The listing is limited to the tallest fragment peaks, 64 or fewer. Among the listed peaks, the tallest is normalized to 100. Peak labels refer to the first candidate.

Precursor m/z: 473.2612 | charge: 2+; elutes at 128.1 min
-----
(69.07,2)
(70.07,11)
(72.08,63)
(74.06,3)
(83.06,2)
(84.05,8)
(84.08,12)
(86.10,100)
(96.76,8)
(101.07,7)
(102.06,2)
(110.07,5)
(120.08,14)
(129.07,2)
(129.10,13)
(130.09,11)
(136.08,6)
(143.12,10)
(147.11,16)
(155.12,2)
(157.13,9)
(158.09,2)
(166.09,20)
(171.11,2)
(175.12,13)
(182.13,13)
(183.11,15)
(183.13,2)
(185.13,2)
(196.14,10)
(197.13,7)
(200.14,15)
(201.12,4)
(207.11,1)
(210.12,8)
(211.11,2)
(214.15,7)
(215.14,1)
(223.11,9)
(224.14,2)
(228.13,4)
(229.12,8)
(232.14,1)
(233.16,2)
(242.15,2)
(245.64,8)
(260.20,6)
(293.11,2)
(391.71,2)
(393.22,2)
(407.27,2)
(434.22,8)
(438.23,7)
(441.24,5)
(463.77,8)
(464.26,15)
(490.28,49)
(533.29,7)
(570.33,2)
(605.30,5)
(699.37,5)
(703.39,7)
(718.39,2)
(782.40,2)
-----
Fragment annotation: {"86.10": "imm L/I", "72.08": "imm V", "490.28": "y4", "200.14": "a2", "464.26": "parent-H2O 2+", "120.08": "imm F", "175.12": "y1", "70.07": "imm P", "210.12": "b2-H2O", "245.64": "y4 2+", "84.05": "imm Q-NH3", "229.12": "LD internal", "438.23": "b4-H2O", "101.07": "a1", "605.30": "y5", "228.13": "b2", "201.12": "LD-CO internal", "393.22": "y3", "718.39": "y6", "158.09": "y1-NH3", "211.11": "b2-NH3"}
Interpretation: QVLDPAFR
Assignment confidence: firm, 99%
Not ruled out: none in contention
Mods: none; Elemental formula: C43H68N12O12; Share of listed intensity explained: 58%; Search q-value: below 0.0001; From protein: Elongation factor 1-gamma (TRIADDRAFT_63207, B3RJK0)

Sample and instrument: Biological source: Trichoplax sp. H2. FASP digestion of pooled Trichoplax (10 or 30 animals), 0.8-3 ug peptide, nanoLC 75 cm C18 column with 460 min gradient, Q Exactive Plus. Sample conditions: material: whole animals. The protease used was trypsin. MS/MS fragmentation: HCD.